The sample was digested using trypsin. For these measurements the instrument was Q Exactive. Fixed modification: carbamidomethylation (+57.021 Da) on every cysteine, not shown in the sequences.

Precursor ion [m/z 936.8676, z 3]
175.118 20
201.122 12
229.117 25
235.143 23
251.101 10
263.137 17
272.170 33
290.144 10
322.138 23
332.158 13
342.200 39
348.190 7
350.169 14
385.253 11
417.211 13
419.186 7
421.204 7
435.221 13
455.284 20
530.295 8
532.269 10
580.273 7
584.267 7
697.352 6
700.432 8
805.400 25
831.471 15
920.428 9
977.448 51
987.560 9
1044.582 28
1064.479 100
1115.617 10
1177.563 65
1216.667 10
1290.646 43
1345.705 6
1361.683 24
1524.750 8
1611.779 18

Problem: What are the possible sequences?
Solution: DLLLLDVTPLSLGLETAGGVMTTLIPR
P(correct): 99%
Competing matches: none close

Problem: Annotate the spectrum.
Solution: 175.118 = y1; 272.170 = y2; 385.253 = y3; 700.432 = y6; 831.471 = y7; 987.560 = y9; 1044.582 = y10; 1115.617 = y11; 1216.667 = y12; 1345.705 = y13; 229.117 = b2; 342.200 = b3; 455.284 = b4; 201.122 = a2

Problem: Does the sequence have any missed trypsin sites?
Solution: The peptide contains none.

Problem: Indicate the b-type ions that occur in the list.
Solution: b2, b3 and b4.

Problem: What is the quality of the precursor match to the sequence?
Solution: The calculated m/z comes out at 936.8645, for an error of +3.3 ppm.

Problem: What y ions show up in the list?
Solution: y1, y2, y3, y6, y7, y9, y10, y11, y12 and y13.